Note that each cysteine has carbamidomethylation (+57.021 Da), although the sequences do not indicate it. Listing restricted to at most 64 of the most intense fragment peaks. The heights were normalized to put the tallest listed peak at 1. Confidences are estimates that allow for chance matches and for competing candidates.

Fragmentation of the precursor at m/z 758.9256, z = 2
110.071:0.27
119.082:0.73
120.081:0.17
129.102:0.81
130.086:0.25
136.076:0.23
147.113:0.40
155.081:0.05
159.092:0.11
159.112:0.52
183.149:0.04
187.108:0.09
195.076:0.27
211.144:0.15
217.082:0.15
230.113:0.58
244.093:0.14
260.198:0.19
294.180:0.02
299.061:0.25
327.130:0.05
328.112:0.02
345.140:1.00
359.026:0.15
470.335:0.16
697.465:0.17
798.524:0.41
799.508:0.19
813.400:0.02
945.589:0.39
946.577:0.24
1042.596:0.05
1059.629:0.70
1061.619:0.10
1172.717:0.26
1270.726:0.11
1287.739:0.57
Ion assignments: y(1) = 147.113; y(2) = 260.198; y(4) = 470.335; y(6) = 697.465; y(7) = 798.524; y(8) = 945.589; y(9) = 1059.629; y(10) = 1172.717; y(11) = 1287.739; b(2) = 230.113; b(3) = 345.140; y(1)-H2O = 129.102; y(1)-NH3 = 130.086; y(9)-NH3 = 1042.596; y(11)-NH3 = 1270.726; b(3)-H2O = 327.130; b(3)-NH3 = 328.112; internal PL-CO = 183.149; internal PL = 211.144; internal QD = 244.093; imm. F = 120.081
ID: TQDLNFTARPLLK (99%)
Mods: none; Elemental formula: C68H113N19O20; Calculated monoisotopic mass: 1515.8409 Da; Explained intensity: 66%; Cleavages seen: 9 of 12; Measured neutral mass: 1515.837 Da

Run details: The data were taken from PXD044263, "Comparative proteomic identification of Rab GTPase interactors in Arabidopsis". Sample from Arabidopsis thaliana. The sample: strain: Col-0; material: roots; treatment: naphthyl acetic acid; dose: 5 µM; time: 3 days after treatment (17 days growth); medium: 0.3x Murashige and Skoog, 1% sucrose, liquid; extract: anti-GFP co-immunoprecipitation of crosslinked microsomes. Proteins were proteolysed with trypsin. Instrument = Q Exactive.